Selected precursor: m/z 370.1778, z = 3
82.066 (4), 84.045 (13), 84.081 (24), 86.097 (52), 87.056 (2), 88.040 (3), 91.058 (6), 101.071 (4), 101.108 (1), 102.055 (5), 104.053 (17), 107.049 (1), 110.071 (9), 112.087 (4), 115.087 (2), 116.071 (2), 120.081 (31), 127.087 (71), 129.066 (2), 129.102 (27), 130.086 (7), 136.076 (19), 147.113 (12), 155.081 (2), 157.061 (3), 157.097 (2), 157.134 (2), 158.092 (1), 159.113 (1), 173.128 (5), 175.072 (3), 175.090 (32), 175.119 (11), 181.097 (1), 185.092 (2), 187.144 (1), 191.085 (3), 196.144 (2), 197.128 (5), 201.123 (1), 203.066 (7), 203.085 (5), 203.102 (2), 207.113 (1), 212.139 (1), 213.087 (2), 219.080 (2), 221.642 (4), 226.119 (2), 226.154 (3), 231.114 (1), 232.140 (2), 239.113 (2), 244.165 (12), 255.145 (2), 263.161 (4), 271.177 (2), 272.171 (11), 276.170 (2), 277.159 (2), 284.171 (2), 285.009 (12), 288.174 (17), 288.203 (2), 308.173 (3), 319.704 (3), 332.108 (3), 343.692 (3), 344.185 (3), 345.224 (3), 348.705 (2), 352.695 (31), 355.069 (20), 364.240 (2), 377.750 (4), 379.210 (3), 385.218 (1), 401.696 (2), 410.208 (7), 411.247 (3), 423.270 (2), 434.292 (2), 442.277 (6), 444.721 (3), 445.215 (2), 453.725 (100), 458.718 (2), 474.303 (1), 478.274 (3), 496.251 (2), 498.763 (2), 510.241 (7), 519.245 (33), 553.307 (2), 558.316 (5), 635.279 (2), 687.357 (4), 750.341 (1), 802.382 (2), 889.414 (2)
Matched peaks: y1+ +R 175.119; y2+ +P 272.171; y4++ +FR 288.174; y5++ +E 352.695; y6++ +D 410.208; y7++ +S 453.725; y8++ +M 519.245; b2+ +AM 203.085; y1-NH3+ 158.092; y2-NH3+ 255.145; y3-NH3+ 411.247; y4-NH3+ 558.316; y5-NH3+ 687.357; y5-H2O++ 343.692; y5-NH3++ 344.185; y6-NH3+ 802.382; y6-NH3++ 401.696; y7-NH3+ 889.414; y7-H2O++ 444.721; y7-NH3++ 445.215; y8-H2O++ 510.241; a2+ 175.090; SD-CO internal 175.072; MS-CO internal 191.085; SD internal 203.066; MS internal 219.080; SDE internal 332.108; imm(E-H2O) 84.045; imm(D) 88.040; imm(E) 102.055; imm(M) 104.053; imm(R-NH3) 112.087; imm(F) 120.081
Proposed peptides:
- AMSDEFRPR (0.99)
Modifications: none
Mass error: -1.4 ppm
Intensity explained: 49%
Bond coverage: 7 of 8
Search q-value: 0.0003
Measured neutral mass: 1107.512 Da
Order taken from the database: F6-R7

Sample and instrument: The study's record names Homo sapiens and Mus musculus. The proteins had been digested by trypsin. Instrument for these spectra: Q Exactive.